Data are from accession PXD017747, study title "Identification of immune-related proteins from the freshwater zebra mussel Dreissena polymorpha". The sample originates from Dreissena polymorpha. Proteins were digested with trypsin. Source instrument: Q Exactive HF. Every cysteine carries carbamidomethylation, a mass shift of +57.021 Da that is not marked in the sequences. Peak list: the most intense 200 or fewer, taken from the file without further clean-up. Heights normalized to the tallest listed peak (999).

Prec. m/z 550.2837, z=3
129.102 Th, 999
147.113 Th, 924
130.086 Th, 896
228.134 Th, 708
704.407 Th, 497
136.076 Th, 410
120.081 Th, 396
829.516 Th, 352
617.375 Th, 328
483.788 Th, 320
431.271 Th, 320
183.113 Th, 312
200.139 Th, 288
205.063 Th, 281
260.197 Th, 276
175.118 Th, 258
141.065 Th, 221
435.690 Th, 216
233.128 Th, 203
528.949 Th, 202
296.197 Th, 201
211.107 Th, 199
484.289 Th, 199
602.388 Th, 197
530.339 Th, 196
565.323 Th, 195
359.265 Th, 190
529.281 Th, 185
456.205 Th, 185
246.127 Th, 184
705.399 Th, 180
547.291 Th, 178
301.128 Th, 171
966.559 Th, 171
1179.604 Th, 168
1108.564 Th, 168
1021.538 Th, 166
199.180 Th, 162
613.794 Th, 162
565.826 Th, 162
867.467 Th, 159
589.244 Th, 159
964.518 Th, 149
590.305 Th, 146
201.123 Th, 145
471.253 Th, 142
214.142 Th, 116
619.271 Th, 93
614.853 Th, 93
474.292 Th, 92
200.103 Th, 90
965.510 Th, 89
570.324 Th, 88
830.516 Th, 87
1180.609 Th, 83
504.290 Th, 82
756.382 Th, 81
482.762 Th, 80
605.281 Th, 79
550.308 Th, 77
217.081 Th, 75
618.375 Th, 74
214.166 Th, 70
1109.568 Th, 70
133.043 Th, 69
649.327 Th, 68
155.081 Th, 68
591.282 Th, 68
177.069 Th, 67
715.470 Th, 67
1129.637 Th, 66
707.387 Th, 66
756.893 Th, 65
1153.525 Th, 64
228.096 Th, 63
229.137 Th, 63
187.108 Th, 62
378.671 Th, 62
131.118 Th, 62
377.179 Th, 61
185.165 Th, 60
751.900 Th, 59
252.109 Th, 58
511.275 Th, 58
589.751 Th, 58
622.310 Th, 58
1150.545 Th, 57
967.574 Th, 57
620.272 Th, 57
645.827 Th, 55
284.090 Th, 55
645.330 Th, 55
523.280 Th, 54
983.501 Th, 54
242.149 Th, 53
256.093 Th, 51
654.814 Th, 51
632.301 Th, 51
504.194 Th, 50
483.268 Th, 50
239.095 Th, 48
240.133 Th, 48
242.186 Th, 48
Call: M[+15.9949]GSEVYHNLKDVIK
Posterior probability: 99%
Formula: C72H117N19O23S; Calculated mass: 1647.8290 Da; Share of listed intensity explained: 42%; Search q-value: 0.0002; Protein: Enolase (DPMN_159151, A0A9D4IQG2); Location: 184-197; Order not fixed by the main ion series: M1-G2, S3-E4
Assigned peaks: {"129.10": "y1-H2O+", "130.09": "y1-NH3+", "136.08": "imm(Y)", "141.07": "b2-CH4SO+", "147.11": "y1+", "177.07": "a2+", "205.06": "b2+", "228.10": "b3-CH4SO+", "242.19": "y2-H2O+", "260.20": "y2+", "359.27": "y3+", "456.21": "b5-CH4SO+", "471.25": "int. NLKD", "474.29": "y4+", "483.79": "y8++", "484.29": "y8++ M+1", "528.95": "parent-CH4SO+++", "529.28": "parent-CH4SO+++ M+1", "565.32": "y9++", "565.83": "y9++ M+1", "602.39": "y5+", "614.85": "y10++", "619.27": "b6-CH4SO+", "620.27": "b6-CH4SO+ M+1", "715.47": "y6+", "829.52": "y7+", "830.52": "y7+ M+1", "1129.64": "y9+"}